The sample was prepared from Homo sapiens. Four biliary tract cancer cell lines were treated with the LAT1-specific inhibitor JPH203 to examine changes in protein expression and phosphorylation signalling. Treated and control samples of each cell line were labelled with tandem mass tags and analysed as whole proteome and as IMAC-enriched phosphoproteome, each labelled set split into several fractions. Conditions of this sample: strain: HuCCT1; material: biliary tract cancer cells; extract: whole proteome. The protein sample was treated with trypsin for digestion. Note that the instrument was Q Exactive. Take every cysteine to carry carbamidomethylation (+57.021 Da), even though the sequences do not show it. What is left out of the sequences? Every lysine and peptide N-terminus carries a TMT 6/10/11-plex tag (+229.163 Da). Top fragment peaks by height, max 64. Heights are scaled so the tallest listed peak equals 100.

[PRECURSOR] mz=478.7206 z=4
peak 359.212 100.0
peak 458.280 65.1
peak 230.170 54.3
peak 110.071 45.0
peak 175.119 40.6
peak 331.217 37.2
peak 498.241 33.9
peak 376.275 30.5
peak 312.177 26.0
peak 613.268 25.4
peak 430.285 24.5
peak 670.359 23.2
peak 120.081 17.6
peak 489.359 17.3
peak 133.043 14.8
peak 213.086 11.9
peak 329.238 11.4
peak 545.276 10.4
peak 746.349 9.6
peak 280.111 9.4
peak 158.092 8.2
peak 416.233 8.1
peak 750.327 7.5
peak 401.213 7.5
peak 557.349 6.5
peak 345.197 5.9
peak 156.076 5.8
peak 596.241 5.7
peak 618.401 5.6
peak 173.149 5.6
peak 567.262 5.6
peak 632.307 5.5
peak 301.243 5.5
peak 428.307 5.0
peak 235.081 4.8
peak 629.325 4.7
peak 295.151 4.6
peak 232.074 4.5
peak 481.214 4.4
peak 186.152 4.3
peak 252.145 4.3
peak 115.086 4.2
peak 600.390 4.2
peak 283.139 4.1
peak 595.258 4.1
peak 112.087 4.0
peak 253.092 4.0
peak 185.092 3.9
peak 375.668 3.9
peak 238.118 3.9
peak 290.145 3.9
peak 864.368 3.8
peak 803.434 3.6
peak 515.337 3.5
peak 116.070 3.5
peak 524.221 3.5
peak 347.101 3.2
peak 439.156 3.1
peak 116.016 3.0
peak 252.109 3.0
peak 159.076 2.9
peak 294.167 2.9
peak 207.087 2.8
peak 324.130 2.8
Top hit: EVPDACFNHN(+0.98)GEHR [99%]
Modified residues: deamidation on N10; Precursor error: +0.0 ppm; Matched intensity: 73%; Bonds covered: 9 of 13; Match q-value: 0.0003; From protein: Thrombospondin-1 (THBS1, P07996); Measured neutral mass: 1910.853 Da; Order not fixed by the main ion series: P3-D4, A5-F7, G11-E12
Ions assigned:
peak 359.212 100.0 (b1)
peak 458.280 65.1 (b2)
peak 230.170 54.3 (intact tag)
peak 110.071 45.0 (immonium H)
peak 175.119 40.6 (y1)
peak 331.217 37.2 (a1)
peak 498.241 33.9 (y4)
peak 376.275 30.5 (?)
peak 312.177 26.0 (y2)
peak 613.268 25.4 (y5)
peak 430.285 24.5 (a2)
peak 670.359 23.2 (b4)
peak 120.081 17.6 (immonium F)
peak 489.359 17.3 (?)
peak 133.043 14.8 (immonium C(cam))
peak 213.086 11.9 (internal-PD)
peak 329.238 11.4 (?)
peak 545.276 10.4 (?)
peak 746.349 9.6 (?)
peak 280.111 9.4 (?)
peak 158.092 8.2 (y1-NH3)
peak 416.233 8.1 (?)
peak 750.327 7.5 (y6)
peak 401.213 7.5 (?)
peak 557.349 6.5 (?)
peak 345.197 5.9 (?)
peak 156.076 5.8 (?)
peak 596.241 5.7 (y5-NH3)
peak 618.401 5.6 (?)
peak 173.149 5.6 (?)
peak 567.262 5.6 (?)
peak 632.307 5.5 (?)
peak 301.243 5.5 (?)
peak 428.307 5.0 (?)
peak 235.081 4.8 (?)
peak 629.325 4.7 (?)
peak 295.151 4.6 (y2-NH3)
peak 232.074 4.5 (internal-AC)
peak 481.214 4.4 (y4-NH3)
peak 186.152 4.3 (?)
peak 252.145 4.3 (?)
peak 115.086 4.2 (?)
peak 600.390 4.2 (?)
peak 283.139 4.1 (?)
peak 595.258 4.1 (y5-H2O)
peak 112.087 4.0 (immonium R-NH3)
peak 253.092 4.0 (internal-HN(+0.98))
peak 185.092 3.9 (internal-PD-CO)
peak 375.668 3.9 (y6²⁺)
peak 238.118 3.9 (?)
peak 290.145 3.9 (?)
peak 864.368 3.8 (y7)
peak 803.434 3.6 (?)
peak 515.337 3.5 (?)
peak 116.070 3.5 (?)
peak 524.221 3.5 (?)
peak 347.101 3.2 (internal-DAC)
peak 439.156 3.1 (internal-HN(+0.98)GE)
peak 116.016 3.0 (?)
peak 252.109 3.0 (internal-NH)
peak 159.076 2.9 (?)
peak 294.167 2.9 (y2-H2O)
peak 207.087 2.8 (?)
peak 324.130 2.8 (internal-GEH)